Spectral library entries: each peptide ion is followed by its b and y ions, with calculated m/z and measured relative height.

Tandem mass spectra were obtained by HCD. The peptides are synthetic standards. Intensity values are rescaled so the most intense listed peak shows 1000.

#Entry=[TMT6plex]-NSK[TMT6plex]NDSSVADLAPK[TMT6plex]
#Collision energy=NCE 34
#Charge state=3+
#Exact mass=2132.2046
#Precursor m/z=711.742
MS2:
237.168 [71] [y2^2] 344.213 [47] [b1] 376.276 [141] [y1] 394.755 [24] [b3^2] 431.245 [12] [b2] 451.777 [35] [b4^2] 473.328 [1000] [y2] 509.290 [706] [b5^2]
544.366 [224] [y3] 552.806 [94] [b6^2] 596.322 [306] [b7^2] 645.856 [224] [b8^2] 657.450 [177] [y4] 681.375 [165] [b9^2] 738.888 [753] [b10^2] 772.477 [82] [y5]
795.430 [177] [b11^2] 830.949 [165] [b12^2] 843.514 [94] [y6] 942.582 [12] [y7] 1017.573 [12] [b5] 1116.646 [35] [y9]

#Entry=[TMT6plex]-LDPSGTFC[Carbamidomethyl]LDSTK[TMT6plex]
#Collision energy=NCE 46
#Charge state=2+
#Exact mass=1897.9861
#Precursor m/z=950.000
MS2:
343.254 [370] [b1] 376.276 [240] [y1] 458.281 [1000] [b2] 477.323 [90] [y2] 555.334 [20] [b3] 564.355 [210] [y3] 642.366 [40] [b4] 679.382 [50] [y4]
699.387 [40] [b5] 792.466 [20] [y5] 800.435 [30] [b6] 947.504 [10] [b7] 952.497 [20] [y6]

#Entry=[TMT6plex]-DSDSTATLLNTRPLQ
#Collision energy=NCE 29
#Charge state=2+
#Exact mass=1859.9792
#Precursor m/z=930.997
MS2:
147.076 [100] [y1] 260.160 [50] [y2] 345.197 [450] [b1] 357.213 [330] [y3] 432.229 [80] [b2] 513.314 [70] [y4] 547.256 [1000] [b3] 614.362 [90] [y5]
634.288 [100] [b4] 728.405 [140] [y6] 735.336 [100] [b5] 752.894 [670] [b12^2] 806.373 [160] [b6] 841.489 [130] [y7] 857.962 [440] [b14^2] 907.421 [230] [b7]
954.573 [120] [y8] 1020.505 [180] [b8] 1055.621 [150] [y9] 1126.658 [150] [y10] 1133.589 [170] [b9] 1227.706 [130] [y11] 1247.632 [90] [b10] 1314.738 [520] [y12]
1348.679 [40] [b11] 1429.765 [40] [y13] 1516.797 [220] [y14]

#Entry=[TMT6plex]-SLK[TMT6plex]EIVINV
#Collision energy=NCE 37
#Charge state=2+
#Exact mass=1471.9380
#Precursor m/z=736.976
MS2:
232.129 [70] [y2] 317.202 [40] [b1] 345.213 [20] [y3] 430.286 [30] [b2] 458.797 [490] [b4^2] 515.339 [770] [b5^2] 564.873 [1000] [b6^2] 621.415 [360] [b7^2]
678.437 [290] [b8^2] 787.544 [20] [b3] 916.587 [60] [b4] 1029.671 [70] [b5] 1128.739 [70] [b6] 1241.823 [20] [b7]

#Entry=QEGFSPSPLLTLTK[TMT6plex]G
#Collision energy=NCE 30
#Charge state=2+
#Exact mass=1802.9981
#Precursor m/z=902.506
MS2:
258.108 [180] [b2] 315.130 [120] [b3] 433.297 [90] [y2] 462.198 [100] [b4] 534.345 [240] [y3] 536.352 [170] [y8^2] 549.230 [100] [b5] 628.395 [190] [y10^2]
647.429 [200] [y4] 671.911 [100] [y11^2] 733.315 [50] [b7] 748.477 [520] [y5] 861.561 [310] [y6] 864.990 [70] [b14^2] 974.645 [60] [y7] 1071.698 [750] [y8]
1158.729 [160] [y9] 1255.782 [1000] [y10] 1342.814 [290] [y11] 1489.883 [40] [y12] 1546.904 [50] [y13]

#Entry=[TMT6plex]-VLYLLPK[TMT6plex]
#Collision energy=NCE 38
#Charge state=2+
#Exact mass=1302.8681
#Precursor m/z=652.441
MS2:
329.239 [380] [b1] 376.276 [140] [y1] 442.323 [300] [b2] 473.328 [1000] [y2] 586.413 [190] [y3] 605.386 [310] [b3] 699.497 [90] [y4] 718.470 [330] [b4]
831.554 [240] [b5] 862.560 [90] [y5] 975.644 [100] [y6]